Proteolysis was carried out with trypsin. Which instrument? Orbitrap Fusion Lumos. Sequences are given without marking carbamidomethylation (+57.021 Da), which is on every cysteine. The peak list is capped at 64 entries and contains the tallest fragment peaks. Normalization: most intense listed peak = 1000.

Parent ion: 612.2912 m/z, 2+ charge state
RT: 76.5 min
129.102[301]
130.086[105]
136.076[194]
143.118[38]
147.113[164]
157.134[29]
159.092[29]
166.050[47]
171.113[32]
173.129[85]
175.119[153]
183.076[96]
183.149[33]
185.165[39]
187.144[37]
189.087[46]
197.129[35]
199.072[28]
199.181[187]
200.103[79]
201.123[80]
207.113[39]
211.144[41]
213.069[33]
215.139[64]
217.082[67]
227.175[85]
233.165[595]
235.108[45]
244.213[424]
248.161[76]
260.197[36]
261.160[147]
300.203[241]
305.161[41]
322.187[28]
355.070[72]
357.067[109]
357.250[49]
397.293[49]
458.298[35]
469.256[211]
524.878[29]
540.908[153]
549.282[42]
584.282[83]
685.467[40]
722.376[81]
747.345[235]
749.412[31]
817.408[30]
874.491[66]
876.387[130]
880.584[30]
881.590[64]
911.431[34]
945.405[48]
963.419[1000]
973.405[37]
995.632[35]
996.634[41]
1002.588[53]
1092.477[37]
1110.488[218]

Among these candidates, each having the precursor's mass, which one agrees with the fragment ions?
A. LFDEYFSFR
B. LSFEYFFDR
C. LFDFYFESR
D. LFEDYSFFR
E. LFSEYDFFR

Best fit: E
Count the b and y ions that match: 5 for A, 6 for B, 4 for C, 6 for D and 9 for E.

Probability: 99%
Marked peaks:
mz,ion
175.119,y1 +R
322.187,y2 +F
469.256,y3 +F
584.282,y4 +D
747.345,y5 +Y
876.387,y6 +E
963.419,y7 +S
1110.488,y8 +F
261.160,b2 +LF
305.161,y2-NH3
945.405,y7-H2O
1092.477,y8-H2O
233.165,a2
189.087,int SE-CO
199.072,int SE-H2O
207.113,int FS-CO
217.082,int SE
235.108,int FS
136.076,Y immonium